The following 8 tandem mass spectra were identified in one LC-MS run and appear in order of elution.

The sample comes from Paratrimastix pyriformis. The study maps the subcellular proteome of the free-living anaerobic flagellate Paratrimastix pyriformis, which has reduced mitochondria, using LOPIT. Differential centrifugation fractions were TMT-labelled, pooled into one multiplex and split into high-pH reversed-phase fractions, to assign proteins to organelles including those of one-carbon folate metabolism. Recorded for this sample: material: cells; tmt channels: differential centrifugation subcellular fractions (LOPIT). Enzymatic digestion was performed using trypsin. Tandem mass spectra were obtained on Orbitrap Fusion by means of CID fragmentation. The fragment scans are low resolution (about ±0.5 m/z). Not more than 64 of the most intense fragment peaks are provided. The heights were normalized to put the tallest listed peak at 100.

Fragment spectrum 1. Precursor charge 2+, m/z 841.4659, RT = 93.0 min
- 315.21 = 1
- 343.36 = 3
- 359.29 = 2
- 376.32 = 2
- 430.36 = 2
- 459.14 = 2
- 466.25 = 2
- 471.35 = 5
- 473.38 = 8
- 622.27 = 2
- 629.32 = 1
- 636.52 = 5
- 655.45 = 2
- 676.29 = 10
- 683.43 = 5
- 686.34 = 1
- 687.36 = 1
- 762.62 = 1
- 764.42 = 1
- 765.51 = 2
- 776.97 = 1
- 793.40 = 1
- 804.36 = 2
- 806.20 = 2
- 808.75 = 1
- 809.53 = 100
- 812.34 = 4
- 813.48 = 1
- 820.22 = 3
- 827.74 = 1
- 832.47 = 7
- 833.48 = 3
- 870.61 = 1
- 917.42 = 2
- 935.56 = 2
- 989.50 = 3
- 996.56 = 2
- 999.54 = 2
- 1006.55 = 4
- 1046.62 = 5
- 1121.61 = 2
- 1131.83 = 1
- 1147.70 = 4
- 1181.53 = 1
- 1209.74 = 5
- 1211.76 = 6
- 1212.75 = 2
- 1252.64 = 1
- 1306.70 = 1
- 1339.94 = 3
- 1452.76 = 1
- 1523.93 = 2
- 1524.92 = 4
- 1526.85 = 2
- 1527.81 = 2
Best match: [TMT6plex]-IQPDEAIYM[Oxidation]K[TMT6plex]
Conf.: 0.90
Precursor mass error: +0.6 ppm; Bond coverage: 6 of 9; Source protein: Glucose-6-phosphate 1-dehydrogenase (PAPYR_3263, A0ABQ8UN60); Order not shown by the fragments: P3-D4, A6-I7, Y8-M9
Explained peaks:
y1+	376.32
y6+	999.54
y8+	1211.76
b1+	343.36
b2+	471.35
b4+	683.43
b5+	812.34
b7+	996.56
b9+	1306.70
p-H2O++	832.47
b5+ 13C	813.48
y8+ 13C	1212.75

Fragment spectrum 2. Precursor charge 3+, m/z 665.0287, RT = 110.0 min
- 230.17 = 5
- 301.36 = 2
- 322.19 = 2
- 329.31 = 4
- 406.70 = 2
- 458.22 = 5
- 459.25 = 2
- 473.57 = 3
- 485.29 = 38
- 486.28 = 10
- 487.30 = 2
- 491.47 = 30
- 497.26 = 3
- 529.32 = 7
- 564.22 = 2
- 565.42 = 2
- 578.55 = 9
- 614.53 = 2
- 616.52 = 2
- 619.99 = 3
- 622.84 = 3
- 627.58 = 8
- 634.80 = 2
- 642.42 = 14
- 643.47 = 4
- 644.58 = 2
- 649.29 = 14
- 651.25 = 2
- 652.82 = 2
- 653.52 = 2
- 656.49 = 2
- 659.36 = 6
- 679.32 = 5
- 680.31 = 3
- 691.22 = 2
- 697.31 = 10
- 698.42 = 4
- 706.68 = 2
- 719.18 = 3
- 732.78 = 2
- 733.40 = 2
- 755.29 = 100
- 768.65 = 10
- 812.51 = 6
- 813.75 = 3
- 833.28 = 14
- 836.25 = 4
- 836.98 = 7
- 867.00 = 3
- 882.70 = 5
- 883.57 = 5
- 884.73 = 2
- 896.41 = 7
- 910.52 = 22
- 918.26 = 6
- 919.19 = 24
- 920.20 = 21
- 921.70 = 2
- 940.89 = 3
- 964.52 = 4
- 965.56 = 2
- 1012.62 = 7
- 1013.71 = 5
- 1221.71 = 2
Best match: [TMT6plex]-VEAILGAEGARPDYFR
Conf.: 0.99
Precursor mass error: +0.6 ppm; Bond coverage: 11 of 15; Source protein: Pyruvate kinase (PAPYR_2886, A0ABQ8UQU1); Order not shown by the fragments: G9-R11, P12-D13, F15-R16
Explained peaks:
y2+	322.19
y3+	485.29
y5+	697.31
y8++	491.47
y11++	619.99
y14++	768.65
y15++	833.28
b1+	329.31
b2+	458.22
b3+	529.32
b4+	642.42
b6+	812.51
b7+	883.57
b8+	1012.62
b11++	649.29
b13++	755.29
y5-H2O+	679.32
y8-NH3+	964.52
b2+ 13C	459.25
y3+ 13C	486.28
b4+ 13C	643.47
y5+ 13C	698.42
b7+ 13C	884.73
y8-NH3+ 13C	965.56
b8+ 13C	1013.71

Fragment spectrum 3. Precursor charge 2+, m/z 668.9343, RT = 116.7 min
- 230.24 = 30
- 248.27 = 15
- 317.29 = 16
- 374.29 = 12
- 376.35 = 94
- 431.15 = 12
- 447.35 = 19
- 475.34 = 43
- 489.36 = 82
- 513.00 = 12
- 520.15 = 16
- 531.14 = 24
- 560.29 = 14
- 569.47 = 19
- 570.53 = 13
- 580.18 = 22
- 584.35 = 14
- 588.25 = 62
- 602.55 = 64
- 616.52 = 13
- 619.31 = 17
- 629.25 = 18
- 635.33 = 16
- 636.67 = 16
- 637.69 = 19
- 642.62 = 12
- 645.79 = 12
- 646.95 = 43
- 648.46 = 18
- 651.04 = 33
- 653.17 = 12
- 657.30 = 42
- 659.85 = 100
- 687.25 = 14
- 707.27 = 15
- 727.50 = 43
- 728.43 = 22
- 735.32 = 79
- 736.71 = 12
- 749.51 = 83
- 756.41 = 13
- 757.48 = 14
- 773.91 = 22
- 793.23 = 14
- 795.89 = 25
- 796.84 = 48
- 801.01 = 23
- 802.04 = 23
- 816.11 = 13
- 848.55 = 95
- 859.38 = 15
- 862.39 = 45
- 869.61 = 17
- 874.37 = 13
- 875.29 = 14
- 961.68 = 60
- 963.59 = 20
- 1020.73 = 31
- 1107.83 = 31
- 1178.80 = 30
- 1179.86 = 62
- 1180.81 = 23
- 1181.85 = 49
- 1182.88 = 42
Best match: [TMT6plex]-SGTLFILK[TMT6plex]
Conf.: 0.99
Precursor mass error: +0.7 ppm; Bond coverage: 7 of 7; Source protein: Ribosome biogenesis protein NSA2 (PAPYR_5619, A0ABQ8UME6); Order not shown by the fragments: none
Explained peaks:
y1+	376.35
y2+	489.36
y3+	602.55
y4+	749.51
y6+	963.59
y7+	1020.73
b1+	317.29
b2+	374.29
b3+	475.34
b4+	588.25
b5+	735.32
b6+	848.55
b7+	961.68
a3+	447.35
p-H2O++	659.85

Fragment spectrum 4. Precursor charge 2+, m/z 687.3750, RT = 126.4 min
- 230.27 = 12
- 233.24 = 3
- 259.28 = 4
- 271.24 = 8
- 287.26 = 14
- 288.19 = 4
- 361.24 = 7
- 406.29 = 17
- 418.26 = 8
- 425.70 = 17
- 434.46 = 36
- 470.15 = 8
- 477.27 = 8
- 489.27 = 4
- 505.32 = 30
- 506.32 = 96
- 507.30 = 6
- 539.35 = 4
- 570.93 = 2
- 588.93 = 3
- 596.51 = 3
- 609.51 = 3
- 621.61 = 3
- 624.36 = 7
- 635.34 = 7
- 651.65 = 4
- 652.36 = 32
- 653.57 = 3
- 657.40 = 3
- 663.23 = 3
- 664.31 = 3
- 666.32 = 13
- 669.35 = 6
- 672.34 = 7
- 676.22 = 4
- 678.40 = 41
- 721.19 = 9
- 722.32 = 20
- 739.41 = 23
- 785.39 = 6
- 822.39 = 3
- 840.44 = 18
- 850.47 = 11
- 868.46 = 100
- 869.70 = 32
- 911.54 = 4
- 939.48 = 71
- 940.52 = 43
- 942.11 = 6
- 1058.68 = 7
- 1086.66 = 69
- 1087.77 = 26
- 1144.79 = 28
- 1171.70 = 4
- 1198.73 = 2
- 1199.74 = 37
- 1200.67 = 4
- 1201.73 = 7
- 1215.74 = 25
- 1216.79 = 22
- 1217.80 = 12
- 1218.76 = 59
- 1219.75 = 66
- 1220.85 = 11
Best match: [TMT6plex]-GFAFSEAFLR
Conf.: 0.99
Precursor mass error: +0.9 ppm; Bond coverage: 9 of 9; Source protein: RING-type domain-containing protein (PAPYR_2627, A0ABQ8UUW8); Order not shown by the fragments: none
Explained peaks:
y2+	288.19
y4+	506.32
y5+	635.34
y6+	722.32
y8+	940.52
b1+	287.26
b2+	434.46
b3+	505.32
b4+	652.36
b5+	739.41
b6+	868.46
b7+	939.48
b8+	1086.66
b9+	1199.74
y2-NH3+	271.24
y3-NH3+	418.26
y4-NH3+	489.27
b6-H2O+	850.47
a1+	259.28
a2+	406.29
a3+	477.27
a4+	624.36
a6+	840.44
a7+	911.54
a8+	1058.68
a9+	1171.70
p-H2O++	678.40
y4+ 13C	507.30
b8+ 13C	1087.77
b9+ 13C	1200.67

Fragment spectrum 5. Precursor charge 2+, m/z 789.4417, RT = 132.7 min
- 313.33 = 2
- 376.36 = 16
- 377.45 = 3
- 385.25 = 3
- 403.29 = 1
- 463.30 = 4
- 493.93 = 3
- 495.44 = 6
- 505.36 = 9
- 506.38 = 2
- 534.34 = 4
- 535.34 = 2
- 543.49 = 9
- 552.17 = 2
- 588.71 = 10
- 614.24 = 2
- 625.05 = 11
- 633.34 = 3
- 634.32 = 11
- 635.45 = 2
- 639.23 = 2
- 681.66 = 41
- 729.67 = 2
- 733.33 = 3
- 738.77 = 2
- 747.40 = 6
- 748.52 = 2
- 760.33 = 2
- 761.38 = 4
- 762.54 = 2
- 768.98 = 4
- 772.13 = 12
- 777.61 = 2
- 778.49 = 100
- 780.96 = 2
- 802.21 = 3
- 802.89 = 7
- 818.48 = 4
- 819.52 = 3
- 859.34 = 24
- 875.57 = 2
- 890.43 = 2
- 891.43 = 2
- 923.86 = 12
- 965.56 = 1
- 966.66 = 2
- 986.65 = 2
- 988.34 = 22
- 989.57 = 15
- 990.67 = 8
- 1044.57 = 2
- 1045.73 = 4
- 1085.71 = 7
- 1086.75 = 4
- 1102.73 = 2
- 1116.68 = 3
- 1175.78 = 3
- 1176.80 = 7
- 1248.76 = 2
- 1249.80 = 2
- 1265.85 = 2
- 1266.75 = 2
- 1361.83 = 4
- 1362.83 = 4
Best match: [Acetyl]-ATSTPLFGNIASK[TMT6plex]
Conf.: 0.90
Precursor mass error: +1.6 ppm; Bond coverage: 6 of 12; Source protein: acetyl-CoA carboxytransferase (PAPYR_5624, A0ABQ8UHD7); Order not shown by the fragments: A1-T4, P5-F7, N9-I10
Explained peaks:
y1+	376.36
y2+	463.30
y3+	534.34
y5+	761.38
y6+	818.48
y9+	1175.78
y9++	588.71
b10+	1044.57
b4-H2O+	385.25
y1+ 13C	377.45
y3+ 13C	535.34
y5+ 13C	762.54
y6+ 13C	819.52

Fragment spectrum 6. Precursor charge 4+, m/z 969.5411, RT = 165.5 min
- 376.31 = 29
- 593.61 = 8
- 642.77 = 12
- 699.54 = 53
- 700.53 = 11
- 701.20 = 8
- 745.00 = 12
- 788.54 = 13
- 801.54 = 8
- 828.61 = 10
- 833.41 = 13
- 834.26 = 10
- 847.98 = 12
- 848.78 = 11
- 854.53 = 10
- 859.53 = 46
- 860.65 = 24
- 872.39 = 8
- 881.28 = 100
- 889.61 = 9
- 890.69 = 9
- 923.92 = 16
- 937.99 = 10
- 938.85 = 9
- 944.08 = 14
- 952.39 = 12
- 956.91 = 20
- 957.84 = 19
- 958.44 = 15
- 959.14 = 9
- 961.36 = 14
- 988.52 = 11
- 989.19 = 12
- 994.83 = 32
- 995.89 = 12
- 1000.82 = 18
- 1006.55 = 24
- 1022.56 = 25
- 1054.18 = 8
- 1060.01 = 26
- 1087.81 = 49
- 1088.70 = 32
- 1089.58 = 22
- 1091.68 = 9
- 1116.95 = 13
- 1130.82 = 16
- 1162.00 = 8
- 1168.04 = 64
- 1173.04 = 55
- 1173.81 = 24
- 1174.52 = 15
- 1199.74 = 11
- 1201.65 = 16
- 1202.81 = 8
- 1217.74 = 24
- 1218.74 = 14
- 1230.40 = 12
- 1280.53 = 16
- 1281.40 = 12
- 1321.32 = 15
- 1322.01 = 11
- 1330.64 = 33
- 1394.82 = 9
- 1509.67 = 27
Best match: [TMT6plex]-LLLENVAMAVQPAHSALWGLGGTVQTEC[Carbamidomethyl]PLLK[TMT6plex]
Conf.: 0.90
Precursor mass error: +2.5 ppm; Bond coverage: 12 of 31; Source protein: 6-deoxyerythronolide-B synthase EryA1 (PAPYR_2110, A0ABQ8UUU9); Order not shown by the fragments: L1-V6, A7-A16, G19-L20, G22-T23, Q25-T26, P29-L31
Explained peaks:
y1+	376.31
y4+	699.54
y5+	859.53
y6+	988.52
y8+	1217.74
y26+++	989.19
b16++	937.99
b17++	994.83
b18++	1087.81
b20++	1173.04
b21++	1201.65
b23++	1280.53
y8-H2O+	1199.74
b11-NH3+	1394.82
y4+ 13C	700.53
y5+ 13C	860.65
y8+ 13C	1218.74

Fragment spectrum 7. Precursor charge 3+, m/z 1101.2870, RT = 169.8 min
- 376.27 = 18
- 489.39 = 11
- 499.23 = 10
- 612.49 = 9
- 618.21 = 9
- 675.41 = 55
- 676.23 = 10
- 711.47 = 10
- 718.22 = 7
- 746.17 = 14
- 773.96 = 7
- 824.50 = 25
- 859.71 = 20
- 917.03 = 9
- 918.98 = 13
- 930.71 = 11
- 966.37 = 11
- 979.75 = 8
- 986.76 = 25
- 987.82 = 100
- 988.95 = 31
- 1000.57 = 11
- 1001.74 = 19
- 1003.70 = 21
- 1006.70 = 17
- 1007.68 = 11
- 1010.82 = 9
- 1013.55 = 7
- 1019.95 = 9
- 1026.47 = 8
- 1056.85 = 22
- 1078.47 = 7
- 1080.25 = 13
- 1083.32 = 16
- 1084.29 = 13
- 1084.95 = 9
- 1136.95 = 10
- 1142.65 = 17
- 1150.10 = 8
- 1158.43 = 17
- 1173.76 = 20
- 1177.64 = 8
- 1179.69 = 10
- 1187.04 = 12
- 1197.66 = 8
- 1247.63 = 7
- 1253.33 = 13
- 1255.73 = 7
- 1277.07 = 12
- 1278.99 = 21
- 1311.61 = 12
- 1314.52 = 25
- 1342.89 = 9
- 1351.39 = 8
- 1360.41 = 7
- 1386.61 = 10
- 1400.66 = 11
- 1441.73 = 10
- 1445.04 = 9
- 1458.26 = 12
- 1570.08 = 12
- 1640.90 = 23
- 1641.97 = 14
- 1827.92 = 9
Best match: [TMT6plex]-TLPAVLYPPINSQAYTAVNEALAGELK[TMT6plex]
Conf.: 0.99
Precursor mass error: +0.5 ppm; Bond coverage: 13 of 26; Source protein: Alpha-1,3/1,6-mannosyltransferase ALG2 (PAPYR_3343, A0ABQ8UMC4); Order not shown by the fragments: T1-A4, P8-Y15, T16-V18, N19-E20
Explained peaks:
y1+	376.27
y2+	489.39
y3+	618.21
y4+	675.41
y6+	859.71
y7+	930.71
y9+	1173.76
y12+	1445.04
y20++	1158.43
b4+	612.49
b5+	711.47
b6+	824.50
b7+	987.82
b20++	1187.04
b22++	1278.99
b23++	1314.52
b24++	1342.89
y10-NH3+	1255.73
b17-H2O++	1006.70
b20-H2O++	1177.64
y4+ 13C	676.23
b7+ 13C	988.95

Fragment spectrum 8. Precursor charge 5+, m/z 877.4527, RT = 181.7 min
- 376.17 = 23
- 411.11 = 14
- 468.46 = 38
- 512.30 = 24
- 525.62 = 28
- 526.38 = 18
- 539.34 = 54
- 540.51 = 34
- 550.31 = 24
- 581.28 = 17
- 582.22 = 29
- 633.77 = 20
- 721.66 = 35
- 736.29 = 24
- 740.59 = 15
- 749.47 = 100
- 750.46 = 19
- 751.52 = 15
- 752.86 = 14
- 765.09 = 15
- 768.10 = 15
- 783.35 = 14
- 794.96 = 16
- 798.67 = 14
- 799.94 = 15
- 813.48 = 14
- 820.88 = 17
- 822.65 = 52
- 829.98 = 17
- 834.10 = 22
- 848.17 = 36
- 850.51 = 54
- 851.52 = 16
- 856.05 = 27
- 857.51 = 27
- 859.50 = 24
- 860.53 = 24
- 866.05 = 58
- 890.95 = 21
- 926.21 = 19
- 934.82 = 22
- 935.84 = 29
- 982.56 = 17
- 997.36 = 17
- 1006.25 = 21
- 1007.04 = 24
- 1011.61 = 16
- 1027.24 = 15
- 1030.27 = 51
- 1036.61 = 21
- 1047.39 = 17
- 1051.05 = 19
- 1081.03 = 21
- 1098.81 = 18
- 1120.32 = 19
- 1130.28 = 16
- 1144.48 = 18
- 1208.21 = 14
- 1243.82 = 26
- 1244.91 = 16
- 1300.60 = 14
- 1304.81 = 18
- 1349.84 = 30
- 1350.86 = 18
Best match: [TMT6plex]-VPLPEGLDLDAPINPQPPEDDFAMAQGDITFTPAPPVLR
Conf.: 0.90
Precursor mass error: -1.7 ppm; Bond coverage: 9 of 38; Source protein: AP-3 complex subunit delta (PAPYR_1973, A0ABQ9YMM5); Order not shown by the fragments: V1-L3, P4-G6, D8-A11, P12-A23, M24-I29, T30-F31, P33-A34, P35-R39
Explained peaks:
y5+	581.28
y7+	749.47
y8+	850.51
y10+	1098.81
y16++	857.51
b3+	539.34
b6+	822.65
b7++	468.46
b11+	1349.84
y7+ 13C	750.46
y8+ 13C	851.52
b11+ 13C	1350.86